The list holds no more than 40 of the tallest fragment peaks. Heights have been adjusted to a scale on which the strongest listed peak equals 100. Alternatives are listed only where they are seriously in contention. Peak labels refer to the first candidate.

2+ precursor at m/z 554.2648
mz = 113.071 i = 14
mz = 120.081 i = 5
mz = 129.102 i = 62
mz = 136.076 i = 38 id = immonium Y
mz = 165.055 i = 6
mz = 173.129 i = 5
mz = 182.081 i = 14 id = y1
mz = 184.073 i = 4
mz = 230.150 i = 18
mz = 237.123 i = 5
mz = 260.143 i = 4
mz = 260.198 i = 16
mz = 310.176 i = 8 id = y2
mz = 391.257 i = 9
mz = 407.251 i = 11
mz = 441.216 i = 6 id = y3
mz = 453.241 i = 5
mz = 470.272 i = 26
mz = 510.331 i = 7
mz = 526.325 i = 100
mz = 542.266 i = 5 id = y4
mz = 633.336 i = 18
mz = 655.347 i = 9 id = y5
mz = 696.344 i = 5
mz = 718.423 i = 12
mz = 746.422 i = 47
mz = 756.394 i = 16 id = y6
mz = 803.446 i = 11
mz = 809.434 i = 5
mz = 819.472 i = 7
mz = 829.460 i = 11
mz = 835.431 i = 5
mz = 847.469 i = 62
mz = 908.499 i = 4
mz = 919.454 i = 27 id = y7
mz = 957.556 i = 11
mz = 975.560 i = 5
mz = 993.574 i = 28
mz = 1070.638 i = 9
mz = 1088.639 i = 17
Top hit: GMYTLTMKY
Conf.: 0.99
Mods: none; Chemical formula: C50H78N10O14S2; Monoisotopic mass: 1106.5140 Da; Backbone bonds with an ion: 7 of 8; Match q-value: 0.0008; Protein: Filamin-B (FLNB, O75369); Position in protein: 1200-1208; Order taken from the database: G1-M2
Apparently also in the isolation window: RVVDYLTKL/2 at m/z 553.83, with y2 260.198, b4 470.272, b5 633.336, b6 746.422, b7 847.469, b8 975.560

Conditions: The sample comes from Homo sapiens. Recorded for this sample: material: primary tumor tissue (colon); clinical group: colorectal adenocarcinoma; extract: HLA class I peptides (W6/32 immunoprecipitation). Which protease was used? None; the peptides were measured undigested. Measured on Orbitrap Ascend.